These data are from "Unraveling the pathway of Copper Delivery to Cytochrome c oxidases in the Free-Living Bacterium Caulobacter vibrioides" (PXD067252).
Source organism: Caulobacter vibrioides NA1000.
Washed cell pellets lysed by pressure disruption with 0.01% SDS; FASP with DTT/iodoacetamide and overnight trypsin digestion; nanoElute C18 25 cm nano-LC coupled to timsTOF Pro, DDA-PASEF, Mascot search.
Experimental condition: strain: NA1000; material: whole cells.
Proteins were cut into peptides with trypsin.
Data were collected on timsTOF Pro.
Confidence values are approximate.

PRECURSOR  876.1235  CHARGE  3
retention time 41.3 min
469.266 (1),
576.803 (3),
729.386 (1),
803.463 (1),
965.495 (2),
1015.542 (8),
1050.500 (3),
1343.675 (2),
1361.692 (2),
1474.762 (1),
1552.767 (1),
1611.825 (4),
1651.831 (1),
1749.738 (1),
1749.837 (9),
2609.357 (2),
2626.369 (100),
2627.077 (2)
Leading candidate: RYESGMVINPLTIHPDTTLAEIR
Assignment confidence: about even, 60%
Other contenders: nothing close
Measured neutral mass: 2625.349 Da
Peak labels:
ion	m/z
precursor	2626.37
y9	1015.54
b14	1611.83
y10^2	576.80
b9	1050.50
b12-18	1343.68
b12	1361.69
b13	1474.76
y7	803.46